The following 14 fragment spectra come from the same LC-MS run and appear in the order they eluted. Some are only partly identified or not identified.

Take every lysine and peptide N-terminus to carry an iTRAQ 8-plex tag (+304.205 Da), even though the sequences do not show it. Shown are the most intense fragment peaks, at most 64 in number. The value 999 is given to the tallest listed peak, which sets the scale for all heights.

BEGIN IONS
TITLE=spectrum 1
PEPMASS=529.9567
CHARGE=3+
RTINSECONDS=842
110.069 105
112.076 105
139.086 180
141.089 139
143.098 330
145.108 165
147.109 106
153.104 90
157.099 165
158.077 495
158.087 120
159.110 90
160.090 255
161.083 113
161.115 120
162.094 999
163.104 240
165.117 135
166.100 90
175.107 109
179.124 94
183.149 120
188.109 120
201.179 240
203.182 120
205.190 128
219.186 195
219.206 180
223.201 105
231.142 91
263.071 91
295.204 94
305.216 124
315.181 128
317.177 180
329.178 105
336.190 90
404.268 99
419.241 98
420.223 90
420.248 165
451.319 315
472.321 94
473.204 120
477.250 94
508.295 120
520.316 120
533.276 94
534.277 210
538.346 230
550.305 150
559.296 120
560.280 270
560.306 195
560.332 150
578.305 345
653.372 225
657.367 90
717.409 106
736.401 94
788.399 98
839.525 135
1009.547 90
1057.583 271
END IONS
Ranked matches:
1. DGTPLM[+15.9949]DSK | 0.80
Marked peaks: 305.22 (cleaved tag) | 420.25 (b1) | 451.32 (y1) | 477.25 (b2) | 538.35 (y2) | 550.31 (a3) | 560.31 (b3-H2O) | 578.31 (b3) | 653.37 (y3) | 657.37 (b4-H2O) | 736.40 (y4-CH4SO)

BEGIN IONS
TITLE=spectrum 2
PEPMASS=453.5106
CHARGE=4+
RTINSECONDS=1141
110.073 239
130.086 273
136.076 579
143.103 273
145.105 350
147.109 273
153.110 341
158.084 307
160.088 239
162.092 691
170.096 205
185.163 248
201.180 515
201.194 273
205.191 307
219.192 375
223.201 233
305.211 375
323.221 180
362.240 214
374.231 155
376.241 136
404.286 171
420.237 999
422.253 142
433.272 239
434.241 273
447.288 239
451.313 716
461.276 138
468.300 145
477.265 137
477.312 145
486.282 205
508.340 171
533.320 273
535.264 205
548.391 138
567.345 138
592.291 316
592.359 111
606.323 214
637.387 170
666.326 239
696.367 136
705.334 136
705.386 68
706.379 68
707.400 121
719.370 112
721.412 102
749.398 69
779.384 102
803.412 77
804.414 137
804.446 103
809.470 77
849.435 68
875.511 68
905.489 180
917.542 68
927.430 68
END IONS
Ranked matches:
1. DDGIVIVNTEK | 0.85
Molecular formula: C65[13C]14H135N19[15N]2O26
Calculated monoisotopic mass: 1810.0298 Da
Matched intensity: 20%
Protein: Pyruvate/ketoisovalerate oxidoreductases common subunit gamma (TEU_01685, A0A097QRP2)
Taxon: Thermococcus eurythermalis
Marked peaks: 305.21 (cleaved tag) | 420.24 (b1) | 451.31 (y1) | 535.26 (b2) | 592.29 (b3) | 705.39 (b4) | 804.45 (b5) | 917.54 (b6)

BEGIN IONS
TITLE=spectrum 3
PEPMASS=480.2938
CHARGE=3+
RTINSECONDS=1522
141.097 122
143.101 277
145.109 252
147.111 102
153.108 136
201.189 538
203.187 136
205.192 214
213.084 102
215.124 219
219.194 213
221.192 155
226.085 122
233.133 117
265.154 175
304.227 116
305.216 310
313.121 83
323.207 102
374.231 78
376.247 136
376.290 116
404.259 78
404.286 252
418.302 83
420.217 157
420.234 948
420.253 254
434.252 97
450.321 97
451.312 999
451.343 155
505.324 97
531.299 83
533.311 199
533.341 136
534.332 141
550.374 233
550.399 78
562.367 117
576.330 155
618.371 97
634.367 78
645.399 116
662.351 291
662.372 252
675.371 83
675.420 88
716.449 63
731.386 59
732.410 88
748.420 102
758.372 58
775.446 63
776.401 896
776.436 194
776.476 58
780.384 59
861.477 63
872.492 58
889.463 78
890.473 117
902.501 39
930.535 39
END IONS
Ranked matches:
1. DLENLVK | 0.90
Molecular formula: C50[13C]14H111N15[15N]2O19
Calculated monoisotopic mass: 1437.8653 Da
Matched intensity: 37%
Protein: Sugar dehydrogenase (TEU_07820, A0A097QUW2)
Taxon: Thermococcus eurythermalis
Marked peaks: 420.23 (b1) | 451.31 (y1) | 505.32 (a2) | 533.31 (b2) | 533.34 (y2-NH3) | 550.37 (y2) | 634.37 (a3) | 662.37 (b3) | 758.37 (b4-H2O) | 776.40 (b4) | 861.48 (a5) | 872.49 (b5-NH3) | 889.46 (b5)

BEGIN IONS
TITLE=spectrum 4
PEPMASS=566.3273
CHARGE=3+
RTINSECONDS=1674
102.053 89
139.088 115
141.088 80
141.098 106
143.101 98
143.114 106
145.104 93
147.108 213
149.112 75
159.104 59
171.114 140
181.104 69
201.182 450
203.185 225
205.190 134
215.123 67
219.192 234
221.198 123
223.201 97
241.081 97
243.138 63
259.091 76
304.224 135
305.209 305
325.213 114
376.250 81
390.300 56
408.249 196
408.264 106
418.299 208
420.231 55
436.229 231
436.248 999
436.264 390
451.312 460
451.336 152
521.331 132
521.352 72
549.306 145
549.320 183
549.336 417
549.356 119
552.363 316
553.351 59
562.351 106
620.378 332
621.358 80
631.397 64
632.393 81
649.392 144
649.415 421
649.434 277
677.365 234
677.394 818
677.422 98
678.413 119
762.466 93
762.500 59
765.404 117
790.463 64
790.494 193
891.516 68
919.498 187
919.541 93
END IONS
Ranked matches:
1. MIAGLEEPTK | 0.99
Molecular formula: C61[13C]14H129N17[15N]2O22S
Calculated monoisotopic mass: 1695.9691 Da
Matched intensity: 45%
Protein: Glycerol-3-phosphate ABC transporter ATP-binding protein (TEU_03475, A0A097QSP4)
Taxon: Thermococcus eurythermalis
Marked peaks: 102.05 (E immonium) | 305.21 (cleaved tag) | 325.21 (y3++) | 408.26 (a1) | 436.25 (b1) | 451.31 (y1) | 521.35 (a2) | 549.34 (b2) | 552.36 (y2) | 620.38 (b3) | 631.40 (y3-H2O) | 632.39 (y3-NH3) | 649.39 (a4) | 649.42 (y3) | 677.39 (b4) | 790.49 (b5) | 891.52 (a6) | 919.54 (b6)

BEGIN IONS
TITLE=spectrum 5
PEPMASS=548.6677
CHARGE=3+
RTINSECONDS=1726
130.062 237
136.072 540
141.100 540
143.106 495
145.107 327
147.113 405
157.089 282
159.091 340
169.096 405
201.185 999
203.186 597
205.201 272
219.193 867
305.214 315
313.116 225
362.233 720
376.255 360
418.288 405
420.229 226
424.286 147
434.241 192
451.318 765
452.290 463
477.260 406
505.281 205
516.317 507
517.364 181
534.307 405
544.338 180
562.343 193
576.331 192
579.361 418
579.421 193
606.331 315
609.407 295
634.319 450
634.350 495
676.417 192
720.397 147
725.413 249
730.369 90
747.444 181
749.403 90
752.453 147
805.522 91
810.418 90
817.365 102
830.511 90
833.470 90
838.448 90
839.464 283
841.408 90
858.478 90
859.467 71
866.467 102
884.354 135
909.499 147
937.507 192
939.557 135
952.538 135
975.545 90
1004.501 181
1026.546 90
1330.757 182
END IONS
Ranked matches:
1. LGSYNIIQK | 0.95
Molecular formula: C61[13C]14H126N18[15N]2O20
Calculated monoisotopic mass: 1642.9868 Da
Matched intensity: 21%
Protein: Uncharacterized protein (TEU_06975, A0A097QUE0)
Taxon: Thermococcus eurythermalis
Marked peaks: 136.07 (Y immonium) | 305.21 (cleaved tag) | 418.29 (b1) | 451.32 (y1) | 544.34 (b3-H2O) | 562.34 (b3) | 576.33 (y7-H2O++) | 579.36 (y2) | 725.41 (b4) | 805.52 (y4) | 839.46 (b5) | 952.54 (b6)

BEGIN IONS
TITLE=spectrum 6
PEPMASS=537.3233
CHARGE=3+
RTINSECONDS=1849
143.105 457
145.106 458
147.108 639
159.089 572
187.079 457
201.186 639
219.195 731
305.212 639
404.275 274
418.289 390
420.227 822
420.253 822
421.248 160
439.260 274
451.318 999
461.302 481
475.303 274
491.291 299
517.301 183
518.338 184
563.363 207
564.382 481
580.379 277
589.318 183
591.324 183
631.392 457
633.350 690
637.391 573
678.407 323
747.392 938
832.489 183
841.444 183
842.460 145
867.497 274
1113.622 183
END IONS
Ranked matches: no confident match

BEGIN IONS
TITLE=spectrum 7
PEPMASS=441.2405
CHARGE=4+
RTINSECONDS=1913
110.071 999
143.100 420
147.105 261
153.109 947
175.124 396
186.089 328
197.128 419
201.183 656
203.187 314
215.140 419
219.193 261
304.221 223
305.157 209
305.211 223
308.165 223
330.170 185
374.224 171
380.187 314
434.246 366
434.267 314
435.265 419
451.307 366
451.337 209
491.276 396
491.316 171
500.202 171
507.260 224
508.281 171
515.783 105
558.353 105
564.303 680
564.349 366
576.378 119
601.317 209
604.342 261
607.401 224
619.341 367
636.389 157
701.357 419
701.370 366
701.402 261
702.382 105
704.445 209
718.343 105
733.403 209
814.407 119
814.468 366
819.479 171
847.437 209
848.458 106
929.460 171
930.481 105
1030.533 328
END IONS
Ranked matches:
1. EGQITDIHEIFR | 0.99
Molecular formula: C71[13C]7H124N21[15N]O24
Calculated monoisotopic mass: 1760.9364 Da
Matched intensity: 42%
Protein: Small ribosomal subunit protein uS5 (rps5, A0A097QTG6)
Taxon: Thermococcus eurythermalis
Marked peaks: 110.07 (H immonium) | 175.12 (y1) | 305.16 (y2-NH3) | 305.21 (cleaved tag) | 330.17 (int(ITD)) | 380.19 (int(IHE)) | 434.25 (b1) | 435.27 (y3) | 491.28 (b2) | 507.26 (y8-NH3++) | 515.78 (y8++) | 564.30 (y4) | 601.32 (b3-H2O) | 619.34 (b3) | 701.37 (y5) | 702.38 (y5 isotope) | 814.47 (y6) | 929.46 (y7) | 930.48 (b6-H2O) | 1030.53 (y8)

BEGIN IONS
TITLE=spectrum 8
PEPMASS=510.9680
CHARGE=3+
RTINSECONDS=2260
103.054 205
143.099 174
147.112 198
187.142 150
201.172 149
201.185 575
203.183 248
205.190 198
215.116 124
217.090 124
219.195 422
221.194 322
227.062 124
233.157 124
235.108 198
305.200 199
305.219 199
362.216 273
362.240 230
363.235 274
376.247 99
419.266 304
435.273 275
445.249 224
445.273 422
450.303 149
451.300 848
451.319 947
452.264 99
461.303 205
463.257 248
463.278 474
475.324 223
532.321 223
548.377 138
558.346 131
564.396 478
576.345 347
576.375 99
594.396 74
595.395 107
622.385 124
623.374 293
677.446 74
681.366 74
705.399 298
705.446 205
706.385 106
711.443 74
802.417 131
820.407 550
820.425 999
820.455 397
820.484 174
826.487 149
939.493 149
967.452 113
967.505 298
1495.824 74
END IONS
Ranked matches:
1. GTLEDFLK | 0.95
Molecular formula: C56[13C]14H115N15[15N]2O20
Calculated monoisotopic mass: 1529.8915 Da
Matched intensity: 38%
Protein: ATP-dependent DNA helicase Hel308 (hel308, A0A097QR15)
Taxon: Thermococcus eurythermalis
Marked peaks: 362.24 (b1) | 435.27 (a2) | 445.27 (b2-H2O) | 451.32 (y1) | 463.28 (b2) | 548.38 (a3) | 558.35 (b3-H2O) | 564.40 (y2) | 576.35 (y7-H2O++) | 576.38 (b3) | 705.40 (b4) | 711.44 (y3) | 802.42 (b5-H2O) | 820.43 (b5) | 826.49 (y4) | 939.49 (a6) | 967.51 (b6)

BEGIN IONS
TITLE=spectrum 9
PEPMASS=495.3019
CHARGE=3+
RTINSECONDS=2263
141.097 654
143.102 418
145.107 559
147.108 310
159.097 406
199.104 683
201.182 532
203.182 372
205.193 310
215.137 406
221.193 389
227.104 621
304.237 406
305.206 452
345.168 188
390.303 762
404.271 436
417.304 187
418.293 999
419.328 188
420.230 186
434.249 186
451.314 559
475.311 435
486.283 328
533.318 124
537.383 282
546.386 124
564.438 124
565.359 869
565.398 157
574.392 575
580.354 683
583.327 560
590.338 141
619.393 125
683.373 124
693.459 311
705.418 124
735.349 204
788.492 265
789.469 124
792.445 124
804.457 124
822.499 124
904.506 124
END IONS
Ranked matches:
1. LFPELEK | 0.95
Molecular formula: C56[13C]14H114N14[15N]2O18
Calculated monoisotopic mass: 1482.8907 Da
Matched intensity: 22%
Protein: SAM-dependent methyltransferase (TEU_03440, A0A097QSK0)
Taxon: Thermococcus eurythermalis
Marked peaks: 305.21 (cleaved tag) | 418.29 (b1) | 451.31 (y1) | 565.36 (b2) | 580.35 (y2)

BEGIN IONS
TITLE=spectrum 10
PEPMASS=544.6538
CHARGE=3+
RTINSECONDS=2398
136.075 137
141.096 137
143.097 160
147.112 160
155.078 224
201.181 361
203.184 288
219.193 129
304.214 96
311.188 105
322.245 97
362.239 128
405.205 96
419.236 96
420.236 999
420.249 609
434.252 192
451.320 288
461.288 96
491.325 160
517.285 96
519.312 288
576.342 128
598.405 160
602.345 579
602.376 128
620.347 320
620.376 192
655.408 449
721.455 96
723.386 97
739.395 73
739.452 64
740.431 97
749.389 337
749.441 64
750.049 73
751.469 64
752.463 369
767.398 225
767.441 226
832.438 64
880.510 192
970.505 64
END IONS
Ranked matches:
1. DVTFIPGFK | 0.95
Molecular formula: C64[13C]14H122N16[15N]2O19
Calculated monoisotopic mass: 1630.9544 Da
Matched intensity: 43%
Protein: ABC transporter permease (TEU_03515, A0A097QSL5)
Taxon: Thermococcus eurythermalis
Marked peaks: 420.24 (b1) | 451.32 (y1) | 491.33 (a2) | 519.31 (b2) | 602.35 (b3-H2O) | 620.35 (b3) | 655.41 (y3) | 752.46 (y4) | 767.44 (b4) | 880.51 (b5)

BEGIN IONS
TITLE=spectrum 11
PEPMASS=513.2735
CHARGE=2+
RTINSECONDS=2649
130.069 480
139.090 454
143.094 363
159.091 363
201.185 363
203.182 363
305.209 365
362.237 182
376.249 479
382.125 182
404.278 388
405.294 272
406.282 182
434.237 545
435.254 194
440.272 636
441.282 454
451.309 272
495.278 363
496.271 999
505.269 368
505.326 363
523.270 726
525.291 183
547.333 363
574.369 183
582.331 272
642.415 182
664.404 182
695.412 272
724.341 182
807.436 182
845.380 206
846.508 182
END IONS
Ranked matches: not identified

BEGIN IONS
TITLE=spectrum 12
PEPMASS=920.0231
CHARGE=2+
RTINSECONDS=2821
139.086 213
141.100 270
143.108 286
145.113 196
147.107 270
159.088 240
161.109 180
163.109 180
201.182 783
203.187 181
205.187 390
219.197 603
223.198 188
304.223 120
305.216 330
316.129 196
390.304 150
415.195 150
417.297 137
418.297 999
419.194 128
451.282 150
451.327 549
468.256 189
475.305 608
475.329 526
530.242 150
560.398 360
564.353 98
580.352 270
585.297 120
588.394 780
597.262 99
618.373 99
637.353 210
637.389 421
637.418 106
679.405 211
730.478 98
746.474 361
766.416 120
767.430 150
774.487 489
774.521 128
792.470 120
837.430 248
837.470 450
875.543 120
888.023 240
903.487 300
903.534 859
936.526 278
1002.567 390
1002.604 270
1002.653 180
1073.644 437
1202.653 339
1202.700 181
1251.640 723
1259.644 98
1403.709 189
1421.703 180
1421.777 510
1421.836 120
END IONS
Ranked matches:
1. LGLWEVAEGEK | 0.99
Molecular formula: C70[13C]14H135N19[15N]2O24
Calculated monoisotopic mass: 1838.0399 Da
Matched intensity: 51%
Protein: CRISPR-associated protein (TEU_06660, A0A097QU69)
Taxon: Thermococcus eurythermalis
Marked peaks: 305.22 (cleaved tag) | 316.13 (int(WE)) | 390.30 (a1) | 415.20 (int(WEV)) | 418.30 (b1) | 451.33 (y1) | 475.33 (b2) | 560.40 (a3) | 580.35 (y2) | 588.39 (b3) | 637.39 (y3) | 766.42 (y4) | 774.49 (b4) | 837.47 (y5) | 875.54 (a5) | 903.53 (b5) | 936.53 (y6) | 1002.60 (b6) | 1073.64 (b7) | 1202.65 (b8) | 1251.64 (y8) | 1259.64 (b9) | 1403.71 (y10-H2O) | 1421.78 (y10)

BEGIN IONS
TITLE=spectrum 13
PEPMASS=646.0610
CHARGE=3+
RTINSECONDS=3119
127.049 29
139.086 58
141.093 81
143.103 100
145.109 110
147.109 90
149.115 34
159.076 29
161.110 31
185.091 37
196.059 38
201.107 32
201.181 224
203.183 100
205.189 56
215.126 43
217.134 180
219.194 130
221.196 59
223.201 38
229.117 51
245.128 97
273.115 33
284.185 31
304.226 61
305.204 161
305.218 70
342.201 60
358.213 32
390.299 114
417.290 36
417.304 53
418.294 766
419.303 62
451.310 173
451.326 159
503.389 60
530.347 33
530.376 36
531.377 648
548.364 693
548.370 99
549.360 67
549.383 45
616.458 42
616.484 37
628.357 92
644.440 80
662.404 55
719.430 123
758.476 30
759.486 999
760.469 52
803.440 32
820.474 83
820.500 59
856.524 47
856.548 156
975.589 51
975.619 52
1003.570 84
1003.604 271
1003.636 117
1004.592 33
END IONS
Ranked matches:
1. ILIDPFLTGNPK | 0.99
Molecular formula: C77[13C]14H150N20[15N]2O23
Calculated monoisotopic mass: 1935.1655 Da
Matched intensity: 56%
Protein: UPF0173 metal-dependent hydrolase TEU_00485 (TEU_00485, A0A097QR27)
Taxon: Thermococcus eurythermalis
Marked peaks: 159.08 (int(TG)) | 217.13 (int(PF-CO)) | 229.12 (int(ID)) | 245.13 (int(PF)) | 273.12 (int(TGN)) | 342.20 (int(LID)) | 358.21 (int(PFL)) | 390.30 (a1) | 418.29 (b1) | 419.30 (b1 isotope) | 451.33 (y1) | 503.39 (a2) | 531.38 (b2) | 548.37 (y2) | 549.38 (y2 isotope) | 616.46 (a3) | 662.40 (y3) | 719.43 (y4) | 759.49 (b4) | 803.44 (y5-NH3) | 820.47 (y5) | 856.55 (b5) | 975.62 (a6) | 1003.60 (b6) | 1004.59 (b6 isotope)

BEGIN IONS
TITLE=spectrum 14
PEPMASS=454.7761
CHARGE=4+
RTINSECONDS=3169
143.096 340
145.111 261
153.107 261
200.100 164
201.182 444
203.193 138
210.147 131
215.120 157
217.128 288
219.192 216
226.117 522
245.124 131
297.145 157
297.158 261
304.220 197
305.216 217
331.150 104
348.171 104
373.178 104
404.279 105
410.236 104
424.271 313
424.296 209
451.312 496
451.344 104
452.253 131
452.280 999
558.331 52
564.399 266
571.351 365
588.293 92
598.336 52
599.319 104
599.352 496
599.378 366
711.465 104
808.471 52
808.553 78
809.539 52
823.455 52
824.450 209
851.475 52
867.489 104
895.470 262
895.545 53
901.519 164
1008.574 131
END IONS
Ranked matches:
1. FFPQAIPFIK | 0.95
Molecular formula: C77[13C]14H138N18[15N]2O18
Calculated monoisotopic mass: 1815.0908 Da
Matched intensity: 42%
Protein: prolyl oligopeptidase (TEU_09560, A0A097QVR2)
Taxon: Thermococcus eurythermalis
Marked peaks: 297.16 (int(PQA)) | 373.18 (int(FPQ)) | 410.24 (int(PQAI)) | 424.30 (a1) | 451.31 (y1) | 452.28 (b1) | 564.40 (y2) | 571.35 (a2) | 599.35 (b2) | 711.47 (y3) | 824.45 (b4) | 867.49 (a5) | 895.47 (b5) | 1008.57 (b6)

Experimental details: The specimen is from Thermococcus eurythermalis. The sample: strain: A501; material: cells; medium: Thermococcales rich medium; time: mid-exponential phase; mixed conditions: pH 4, pH 7 (control), pH 9; genome: CP008887-CP008888. Proteins were proteolysed with trypsin. The measurements were made on TripleTOF 5600.